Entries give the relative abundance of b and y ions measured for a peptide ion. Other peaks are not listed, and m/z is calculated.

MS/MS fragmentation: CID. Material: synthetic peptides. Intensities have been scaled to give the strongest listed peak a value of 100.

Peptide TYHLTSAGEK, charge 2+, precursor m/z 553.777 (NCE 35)
246.127	2	y5 2+
265.118	3	b2
276.155	43	y2
333.177	3	y3
353.193	1	y7 2+
402.177	23	b3
404.214	4	y4
416.203	9	b8 2+
421.722	91	y8 2+
480.725	4	b9 2+
491.246	8	y5
503.254	12	y9 2+
515.261	9	b4
592.294	24	y6
616.309	4	b5
703.341	4	b6
705.378	22	y7
774.378	4	b7
831.400	100	b8
842.437	13	y8
960.442	32	b9

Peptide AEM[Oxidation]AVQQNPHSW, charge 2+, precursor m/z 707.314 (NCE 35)
201.087	1	b2
205.097	1	y1
292.129	4	y2
348.122	16	b3
419.159	32	b4
429.188	45	y3
498.238	1	y8 2+
518.228	80	b5
526.241	83	y4
561.753	2	b10 2+
605.269	26	b11 2+
607.275	56	y10 2+
640.284	69	y5
646.286	31	b6
671.796	3	y11 2+
768.342	57	y6
774.345	51	b7
888.388	56	b8
896.401	100	y7
985.441	2	b9
995.469	25	y8
1066.506	21	y9
1122.500	4	b10
1209.532	1	b11
1213.542	2	y10

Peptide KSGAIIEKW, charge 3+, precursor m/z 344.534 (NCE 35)
137.081	1	b3 2+
167.100	1	y2 2+
172.600	1	b4 2+
205.097	6	y1
216.134	14	b2
229.142	8	b5 2+
231.621	3	y3 2+
273.156	1	b3
285.684	39	b6 2+
288.163	75	y4 2+
333.192	13	y2
344.193	4	b4
350.205	2	b7 2+
380.224	1	y6 2+
408.734	1	y7 2+
414.253	4	b8 2+
452.250	15	y8 2+
457.277	100	b5
462.235	84	y3
570.361	4	b6
575.319	45	y4
688.403	1	y5
699.404	1	b7

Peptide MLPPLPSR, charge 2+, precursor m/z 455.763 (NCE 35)
175.119	2	y1
245.132	4	b2
262.151	1	y2
285.174	1	y5 2+
333.700	100	y6 2+
342.185	2	b3
359.204	1	y3
390.242	1	y7 2+
439.237	3	b4
472.288	1	y4
552.321	1	b5
569.341	2	y5
649.374	1	b6
666.393	9	y6
736.406	1	b7
779.477	1	y7

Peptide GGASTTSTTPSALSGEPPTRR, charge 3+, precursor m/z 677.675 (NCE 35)
265.164	1	y4 2+
273.119	4	b4
313.690	2	y5 2+
331.220	1	y2
374.167	4	b5
378.212	1	y6 2+
406.722	1	y7 2+
432.268	1	y3
450.238	1	y8 2+
475.215	4	b6
529.320	2	y4
542.299	1	y10 2+
562.247	4	b7
585.815	3	y11 2+
626.373	3	y5
634.341	19	y12 2+
663.294	5	b8
684.865	4	y13 2+
735.389	45	y14 2+
755.416	1	y6
764.342	2	b9
778.905	88	y15 2+
812.437	2	y7
829.429	100	y16 2+
879.953	47	y17 2+
899.469	1	y8
923.469	23	y18 2+
928.953	1	b20 2+
948.427	1	b11
987.498	1	y20 2+
1012.553	1	y9
1019.464	1	b12
1083.591	1	y10
1132.548	1	b13
1170.623	1	y11
1267.675	1	y12
1405.644	1	b16

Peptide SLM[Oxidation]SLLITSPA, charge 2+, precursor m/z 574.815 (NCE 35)
187.108	12	y2
201.123	1	b2
274.140	7	y3
348.159	2	b3
375.187	18	y4
435.191	1	b4
488.271	86	y5
548.275	19	b5
601.356	17	y6
661.359	100	b6
714.440	2	y7
774.443	31	b7
801.472	2	y8
875.491	15	b8
948.507	1	y9
962.523	12	b9
1059.575	1	b10

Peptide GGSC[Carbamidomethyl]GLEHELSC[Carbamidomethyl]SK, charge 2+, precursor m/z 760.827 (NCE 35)
234.145	7	y2
362.113	2	b4
394.175	19	y3
419.134	2	b5
464.185	1	b9 2+
481.208	57	y4
495.221	2	y8 2+
520.727	1	b10 2+
532.218	5	b6
551.763	2	y9 2+
564.243	2	b11 2+
580.274	10	y10 2+
594.292	41	y5
644.258	4	b12 2+
660.290	55	y11 2+
661.261	12	b7
687.774	4	b13 2+
703.806	56	y12 2+
723.334	51	y6
732.316	13	y13 2+
798.320	35	b8
860.393	100	y7
927.362	46	b9
989.436	84	y8
1040.447	68	b10
1102.520	18	y9
1127.479	27	b11
1159.541	42	y10
1287.509	18	b12
1319.572	3	y11
1374.541	13	b13
1406.604	1	y12

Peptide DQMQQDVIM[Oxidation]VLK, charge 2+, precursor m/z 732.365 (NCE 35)
244.093	30	b2
260.197	35	y2
359.265	72	y3
375.133	33	b3
417.244	13	y7 2+
481.273	7	y8 2+
503.192	32	b4
506.301	47	y4
545.302	26	y9 2+
610.823	81	y10 2+
619.385	100	y5
631.250	41	b5
718.453	42	y6
746.277	14	b6
833.480	34	y7
845.346	24	b7
958.430	26	b8
961.539	50	y8
1089.597	51	y9
1105.465	47	b9
1204.534	78	b10
1220.638	32	y10
1317.618	53	b11
1348.696	1	y11

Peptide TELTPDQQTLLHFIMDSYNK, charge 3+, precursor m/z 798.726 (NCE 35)
231.098	2	b2
256.129	1	y4 2+
261.156	2	y2
344.182	4	b3
379.163	1	y6 2+
424.219	1	y3
445.229	8	b4
509.239	1	y8 2+
511.251	5	y4
542.282	2	b5
577.769	2	y9 2+
626.278	2	y5
634.311	4	y10 2+
657.309	3	b6
689.354	3	b12 2+
741.376	6	y12 2+
757.319	4	y6
785.368	4	b7
805.406	1	y13 2+
819.430	2	b14 2+
869.435	3	y14 2+
870.403	3	y7
884.951	3	b15 2+
913.426	2	b8
926.949	4	y15 2+
942.464	7	b16 2+
975.475	100	y16 2+
985.980	2	b17 2+
1014.474	3	b9
1017.471	2	y8
1025.999	42	y17 2+
1067.512	12	b18 2+
1082.541	47	y18 2+
1124.533	2	b19 2+
1127.558	2	b10
1147.062	1	y19 2+
1154.530	3	y9
1240.642	1	b11
1267.614	2	y10
1377.701	1	b12
1380.698	1	y11
1524.769	1	b13
1737.863	1	y14

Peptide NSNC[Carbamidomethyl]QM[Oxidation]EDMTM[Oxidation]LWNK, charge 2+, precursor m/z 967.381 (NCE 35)
316.125	3	b3
447.235	90	y3
470.225	1	y7 2+
476.156	13	b4
560.319	82	y4
592.260	1	y9 2+
604.214	10	b5
665.777	2	y10 2+
707.354	54	y5
729.807	7	y11 2+
751.250	18	b6
808.402	87	y6
809.822	68	y12 2+
866.844	100	y13 2+
880.292	19	b7
910.360	65	y14 2+
939.443	61	y7
995.319	28	b8
1054.470	63	y8
1126.360	24	b9
1183.512	56	y9
1227.407	14	b10
1330.548	51	y10
1374.443	35	b11
1458.606	28	y11
1487.527	47	b12
1618.637	22	y12
1673.606	38	b13
1732.680	1	y13
1787.649	15	b14